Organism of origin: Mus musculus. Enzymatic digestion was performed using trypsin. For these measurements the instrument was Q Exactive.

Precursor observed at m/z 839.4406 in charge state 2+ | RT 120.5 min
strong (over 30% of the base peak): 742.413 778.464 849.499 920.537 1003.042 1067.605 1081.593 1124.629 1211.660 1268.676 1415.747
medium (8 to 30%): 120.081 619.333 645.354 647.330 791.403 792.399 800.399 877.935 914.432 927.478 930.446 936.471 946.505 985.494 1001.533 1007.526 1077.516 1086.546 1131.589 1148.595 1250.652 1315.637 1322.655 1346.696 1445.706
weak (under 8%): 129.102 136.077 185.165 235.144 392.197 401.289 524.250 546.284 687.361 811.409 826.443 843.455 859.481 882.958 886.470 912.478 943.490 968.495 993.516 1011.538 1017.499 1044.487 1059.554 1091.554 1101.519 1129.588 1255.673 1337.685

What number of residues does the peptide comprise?
Residues: 15.

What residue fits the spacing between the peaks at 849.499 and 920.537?
Difference 71.038, in line with alanine (A) (residue mass 71.037).

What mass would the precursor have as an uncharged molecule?
1676.867 Da, found by subtracting 1.00728 from the m/z and multiplying the difference by 2.

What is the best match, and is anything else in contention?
{"VYFGSGFAAPFFIVR": 0.99}

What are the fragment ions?
778.464 [y(6)+] | 849.499 [y(7)+] | 920.537 [y(8)+] | 1067.605 [y(9)+] | 1124.629 [y(10)+] | 1211.660 [y(11)+] | 1268.676 [y(12)+] | 1415.747 [y(13)+] | 392.197 [b(3)-H2O+] | 235.144 [a(2)+] | 120.081 [imm. F] | 136.077 [imm. Y]

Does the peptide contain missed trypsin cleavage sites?
It has none.

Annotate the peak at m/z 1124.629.
That's y(10)+ at m/z 1124.629, in other words the last 10 residues (GFAAPFFIVR), charge 1+.